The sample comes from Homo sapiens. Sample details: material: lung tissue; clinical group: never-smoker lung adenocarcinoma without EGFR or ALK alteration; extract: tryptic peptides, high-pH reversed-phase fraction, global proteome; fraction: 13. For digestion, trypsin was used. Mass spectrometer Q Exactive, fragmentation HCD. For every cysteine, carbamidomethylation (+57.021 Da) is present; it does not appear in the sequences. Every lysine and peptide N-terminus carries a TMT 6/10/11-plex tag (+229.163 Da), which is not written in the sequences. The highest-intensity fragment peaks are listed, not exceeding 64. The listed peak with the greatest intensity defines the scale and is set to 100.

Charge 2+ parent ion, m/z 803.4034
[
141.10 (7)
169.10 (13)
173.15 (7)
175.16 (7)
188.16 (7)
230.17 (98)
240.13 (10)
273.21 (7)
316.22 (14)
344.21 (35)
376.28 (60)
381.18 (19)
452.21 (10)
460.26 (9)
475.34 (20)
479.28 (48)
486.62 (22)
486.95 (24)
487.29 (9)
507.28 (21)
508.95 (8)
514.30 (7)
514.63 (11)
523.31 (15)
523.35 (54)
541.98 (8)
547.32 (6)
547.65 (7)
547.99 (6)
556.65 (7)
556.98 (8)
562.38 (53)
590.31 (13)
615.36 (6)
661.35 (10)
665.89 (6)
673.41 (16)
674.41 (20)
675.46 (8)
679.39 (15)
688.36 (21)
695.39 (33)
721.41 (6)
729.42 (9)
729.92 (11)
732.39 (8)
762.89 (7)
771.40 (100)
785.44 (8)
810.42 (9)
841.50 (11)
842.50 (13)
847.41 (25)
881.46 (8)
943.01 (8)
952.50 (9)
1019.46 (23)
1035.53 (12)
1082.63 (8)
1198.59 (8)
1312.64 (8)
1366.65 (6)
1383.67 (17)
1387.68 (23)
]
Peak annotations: 230.17 is intact tag, 316.22 is a1, 344.21 is b1, 376.28 is y1, 479.28 is a2, 507.28 is b2, 523.35 is y2, 590.31 is b3-CH4SO, 661.35 is b4-CH4SO, 695.39 is y4, 732.39 is b5-CH4SO, 771.40 is precursor-CH4SO²⁺, 810.42 is y5, 847.41 is b6-CH4SO, 881.46 is y6, 952.50 is y7, 1019.46 is b8-CH4SO, 1035.53 is y8-CH4SO, 1198.59 is y9-CH4SO
Possible identities: {"NYM[+15.9949]AADGDFK": "very strong"}
Elemental formula: C65[13C]8H110N14[15N]2O22S | Monoisotopic mass: 1604.7910 Da | Precursor error: +0.8 ppm | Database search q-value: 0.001 | Protein: Galectin-1 (LGALS1, P09382) | Residues: 119-128 | Protein's organism: Homo sapiens | Neutral mass: 1604.792 Da